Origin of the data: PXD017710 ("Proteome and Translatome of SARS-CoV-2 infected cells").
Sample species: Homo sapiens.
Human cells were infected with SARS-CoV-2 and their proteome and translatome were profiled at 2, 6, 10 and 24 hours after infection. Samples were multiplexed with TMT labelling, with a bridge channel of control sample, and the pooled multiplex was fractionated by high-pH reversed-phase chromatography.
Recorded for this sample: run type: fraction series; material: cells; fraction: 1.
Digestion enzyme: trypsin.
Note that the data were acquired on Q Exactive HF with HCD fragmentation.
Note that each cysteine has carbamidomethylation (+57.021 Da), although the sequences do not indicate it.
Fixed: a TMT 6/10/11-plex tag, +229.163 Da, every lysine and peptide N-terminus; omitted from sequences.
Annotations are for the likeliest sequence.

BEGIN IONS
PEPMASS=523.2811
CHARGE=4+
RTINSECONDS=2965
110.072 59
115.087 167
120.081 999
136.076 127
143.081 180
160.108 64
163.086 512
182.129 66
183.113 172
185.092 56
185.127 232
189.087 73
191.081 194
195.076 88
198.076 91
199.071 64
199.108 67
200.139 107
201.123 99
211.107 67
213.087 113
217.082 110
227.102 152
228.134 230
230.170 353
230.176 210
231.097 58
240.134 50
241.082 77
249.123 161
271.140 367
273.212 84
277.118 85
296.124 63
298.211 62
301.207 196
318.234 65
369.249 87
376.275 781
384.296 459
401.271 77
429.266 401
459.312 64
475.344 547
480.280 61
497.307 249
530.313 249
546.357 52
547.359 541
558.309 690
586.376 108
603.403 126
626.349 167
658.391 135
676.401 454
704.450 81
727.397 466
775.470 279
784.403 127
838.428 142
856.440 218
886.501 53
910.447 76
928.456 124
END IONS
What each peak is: 376.275 is y1 +K | 475.344 is y2 +V | 603.403 is y3 +Q | 704.450 is y4 +T | 301.207 is b1 +A | 429.266 is b2 +Q | 558.309 is b3 +E | 784.403 is b5 +PE | 928.456 is b7 +SG | 586.376 is y3-17 | 910.447 is b7-18 | 273.212 is a1 | 401.271 is a2 | 530.313 is a3 | 230.170 is tag ion
Candidate sequences: {"AQEPESGLSEETQVK": "almost certain"}
Mods: only the fixed ones | Molecular formula: C83[13C]8H150N20[15N]2O33 | Monoisotopic mass: 2089.0945 Da | Mass error: +0.4 ppm | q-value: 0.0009 | Protein match: DNA-dependent protein kinase catalytic subunit (PRKDC, P78527) | Species: Homo sapiens | Observed mass: 2089.095 Da | Stretches of unproven order: P4-E5, S6-G7, L8-E11